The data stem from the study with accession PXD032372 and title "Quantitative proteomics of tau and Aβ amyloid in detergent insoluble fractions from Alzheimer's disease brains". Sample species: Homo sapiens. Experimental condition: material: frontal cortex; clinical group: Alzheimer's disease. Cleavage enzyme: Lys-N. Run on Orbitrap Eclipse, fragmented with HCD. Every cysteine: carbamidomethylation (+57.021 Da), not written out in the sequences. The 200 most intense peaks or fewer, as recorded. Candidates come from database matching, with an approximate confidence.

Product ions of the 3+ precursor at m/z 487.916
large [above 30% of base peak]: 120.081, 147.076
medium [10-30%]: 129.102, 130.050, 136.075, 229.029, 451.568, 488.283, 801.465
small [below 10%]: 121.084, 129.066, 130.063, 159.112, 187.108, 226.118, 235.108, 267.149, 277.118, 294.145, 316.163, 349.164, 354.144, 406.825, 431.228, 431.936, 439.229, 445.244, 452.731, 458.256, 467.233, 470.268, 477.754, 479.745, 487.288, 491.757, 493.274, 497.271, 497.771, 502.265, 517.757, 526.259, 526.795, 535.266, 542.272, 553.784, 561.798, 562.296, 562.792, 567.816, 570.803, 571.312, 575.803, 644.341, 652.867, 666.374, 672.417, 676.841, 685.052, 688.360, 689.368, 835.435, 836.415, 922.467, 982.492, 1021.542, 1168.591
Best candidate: KGSATKDFSVFFQ, probability 0.99
Theoretical neutral mass: 1460.7300 Da | Backbone bonds with an ion: 7 of 12 | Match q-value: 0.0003 | Organism: Homo sapiens | Measured neutral mass: 1460.726 Da | Order not fixed by the main ion series: K1-T5, K6-D7
Peaks accounted for: y1 (147.076); y2 (294.145); b5 (445.244); b7 (688.360); b8 (835.435); b9 (922.467); b10 (1021.542); b11 (1168.591); y1-H2O (129.066); y1-NH3 (130.050); y2-NH3 (277.118); b9-H2O 2+ (452.731); b10-H2O 2+ (502.265); b11-H2O 2+ (575.803); internal SV-CO (159.112); internal SV (187.108); internal FS (235.108); F immonium (120.081); F immonium isotope (121.084); b7 isotope (689.368)